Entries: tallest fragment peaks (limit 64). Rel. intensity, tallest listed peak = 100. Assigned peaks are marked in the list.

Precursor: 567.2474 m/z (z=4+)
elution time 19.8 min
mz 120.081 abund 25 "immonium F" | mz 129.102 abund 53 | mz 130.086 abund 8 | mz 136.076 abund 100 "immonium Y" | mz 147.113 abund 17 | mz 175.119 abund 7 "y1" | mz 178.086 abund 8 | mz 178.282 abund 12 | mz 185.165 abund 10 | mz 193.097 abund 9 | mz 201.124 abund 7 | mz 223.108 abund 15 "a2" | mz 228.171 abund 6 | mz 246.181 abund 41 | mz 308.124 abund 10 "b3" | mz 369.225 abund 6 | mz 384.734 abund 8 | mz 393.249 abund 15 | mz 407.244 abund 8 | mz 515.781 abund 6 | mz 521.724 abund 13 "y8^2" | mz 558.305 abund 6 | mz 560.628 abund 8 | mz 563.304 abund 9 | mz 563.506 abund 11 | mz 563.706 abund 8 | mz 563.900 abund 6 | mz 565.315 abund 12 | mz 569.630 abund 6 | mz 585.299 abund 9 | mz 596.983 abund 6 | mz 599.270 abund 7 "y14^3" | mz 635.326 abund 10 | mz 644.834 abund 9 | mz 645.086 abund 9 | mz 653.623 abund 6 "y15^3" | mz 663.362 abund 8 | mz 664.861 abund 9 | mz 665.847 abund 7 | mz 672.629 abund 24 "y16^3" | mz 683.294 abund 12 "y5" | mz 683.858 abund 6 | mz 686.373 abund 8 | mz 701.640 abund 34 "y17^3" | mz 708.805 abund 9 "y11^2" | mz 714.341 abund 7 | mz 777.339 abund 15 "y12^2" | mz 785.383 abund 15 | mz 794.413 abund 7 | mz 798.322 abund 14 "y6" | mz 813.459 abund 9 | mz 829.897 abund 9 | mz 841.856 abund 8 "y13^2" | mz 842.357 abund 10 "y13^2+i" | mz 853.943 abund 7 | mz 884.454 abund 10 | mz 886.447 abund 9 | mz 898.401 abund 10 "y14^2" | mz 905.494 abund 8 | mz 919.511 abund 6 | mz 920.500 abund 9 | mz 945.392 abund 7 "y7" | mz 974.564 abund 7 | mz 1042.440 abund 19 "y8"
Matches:
#1 YSGYLEHMDKPFDSNC(+57.02)FR (99%)
Chemical formula: C100H140N26O31S2 | Calculated monoisotopic mass: 2264.9619 Da | Precursor mass error: -0.6 ppm | Protein: Inactive peptidyl-prolyl cis-trans isomerase FKBP6 (Fkbp6, Q91XW8) | Protein's organism: Mus musculus | Neutral mass: 2264.960 Da

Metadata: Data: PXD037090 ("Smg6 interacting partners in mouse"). The biological source of the sample is Mus musculus. The sample: material: chromatoid body from testis; genotype: control (Smg6 floxed, Ngn3-Cre negative); extract: DDX4 immunoprecipitation (chromatoid body isolation). Enzymatic digestion was performed using trypsin. Mass spectrometer: LTQ Orbitrap Elite. Fragmentation method: HCD.